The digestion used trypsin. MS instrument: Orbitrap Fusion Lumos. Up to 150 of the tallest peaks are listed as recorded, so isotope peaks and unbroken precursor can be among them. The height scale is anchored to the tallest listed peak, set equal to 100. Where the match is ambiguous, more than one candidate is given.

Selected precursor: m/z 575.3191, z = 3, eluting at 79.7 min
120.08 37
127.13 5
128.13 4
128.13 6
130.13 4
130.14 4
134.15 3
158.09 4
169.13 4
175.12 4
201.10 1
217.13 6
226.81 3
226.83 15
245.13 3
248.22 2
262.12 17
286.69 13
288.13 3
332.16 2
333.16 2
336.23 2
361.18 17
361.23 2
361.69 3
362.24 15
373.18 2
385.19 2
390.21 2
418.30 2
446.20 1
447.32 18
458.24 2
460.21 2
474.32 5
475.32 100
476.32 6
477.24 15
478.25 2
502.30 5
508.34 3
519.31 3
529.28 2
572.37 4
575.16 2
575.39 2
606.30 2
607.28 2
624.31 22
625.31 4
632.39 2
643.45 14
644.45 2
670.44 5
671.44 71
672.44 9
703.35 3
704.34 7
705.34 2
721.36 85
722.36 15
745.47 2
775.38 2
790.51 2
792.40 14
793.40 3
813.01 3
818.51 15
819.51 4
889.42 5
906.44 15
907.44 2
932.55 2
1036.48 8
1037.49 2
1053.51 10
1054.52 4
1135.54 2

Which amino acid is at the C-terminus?
Residue: arginine (R).

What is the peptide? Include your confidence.
[+304.2071]-GIPVFNAPFSNTR - confident

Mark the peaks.
120.08 imm(F), 127.13 reporter, 128.13 reporter, 128.13 reporter, 130.13 reporter, 130.14 reporter, 134.15 reporter, 158.09 y1-NH3, 175.12 y1, 217.13 internal PF-CO, 245.13 internal PF, 262.12 internal FN, 332.16 internal PFS, 333.16 internal FNA, 361.18 y6 2+, 361.69 y6 2+ isotope, 362.24 b1, 373.18 y3-NH3, 390.21 y3, 446.20 internal PFSN, 447.32 a2, 458.24 internal PVFN, 460.21 y4-NH3, 475.32 b2, 476.32 b2 isotope, 477.24 y4, 478.25 y4 isotope, 529.28 internal PVFNA, 572.37 b3, 606.30 y5-H2O, 607.28 y5-NH3, 624.31 y5, 625.31 y5 isotope, 643.45 a4, 644.45 a4 isotope, 671.44 b4, 672.44 b4 isotope, 703.35 y6-H2O, 704.34 y6-NH3, 705.34 y6-NH3 isotope, 721.36 y6, 722.36 y6 isotope, 775.38 y7-NH3, 790.51 a5, 792.40 y7, 793.40 y7 isotope, 818.51 b5, 819.51 b5 isotope, 889.42 y8-NH3, 906.44 y8, 907.44 y8 isotope, 932.55 b6, 1036.48 y9-NH3, 1037.49 y9-NH3 isotope, 1053.51 y9, 1054.52 y9 isotope, 1135.54 y10-NH3